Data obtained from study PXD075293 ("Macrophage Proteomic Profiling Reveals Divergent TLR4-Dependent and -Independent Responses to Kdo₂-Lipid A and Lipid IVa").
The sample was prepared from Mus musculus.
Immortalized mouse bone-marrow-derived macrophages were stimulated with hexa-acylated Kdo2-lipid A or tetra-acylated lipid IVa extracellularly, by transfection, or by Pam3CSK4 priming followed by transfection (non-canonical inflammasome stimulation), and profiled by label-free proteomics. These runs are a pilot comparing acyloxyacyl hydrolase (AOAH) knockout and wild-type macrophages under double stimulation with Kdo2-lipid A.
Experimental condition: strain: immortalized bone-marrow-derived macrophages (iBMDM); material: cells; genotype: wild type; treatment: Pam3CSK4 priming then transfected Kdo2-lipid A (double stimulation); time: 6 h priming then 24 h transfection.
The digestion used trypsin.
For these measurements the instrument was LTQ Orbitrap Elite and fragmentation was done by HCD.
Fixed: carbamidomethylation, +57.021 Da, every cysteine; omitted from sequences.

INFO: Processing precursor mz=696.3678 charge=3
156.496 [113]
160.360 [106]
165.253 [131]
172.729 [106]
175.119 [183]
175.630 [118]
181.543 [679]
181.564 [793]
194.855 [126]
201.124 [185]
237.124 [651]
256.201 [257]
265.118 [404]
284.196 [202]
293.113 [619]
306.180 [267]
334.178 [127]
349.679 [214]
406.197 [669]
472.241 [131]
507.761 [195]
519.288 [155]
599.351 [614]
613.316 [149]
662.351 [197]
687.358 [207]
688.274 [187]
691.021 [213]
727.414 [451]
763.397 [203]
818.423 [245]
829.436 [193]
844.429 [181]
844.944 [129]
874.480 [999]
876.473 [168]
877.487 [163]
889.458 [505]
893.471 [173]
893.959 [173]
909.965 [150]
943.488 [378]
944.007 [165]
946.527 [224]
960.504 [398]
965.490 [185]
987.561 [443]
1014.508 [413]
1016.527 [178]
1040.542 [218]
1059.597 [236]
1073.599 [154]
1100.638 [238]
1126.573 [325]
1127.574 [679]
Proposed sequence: unassigned
Measured neutral mass: 2086.082 Da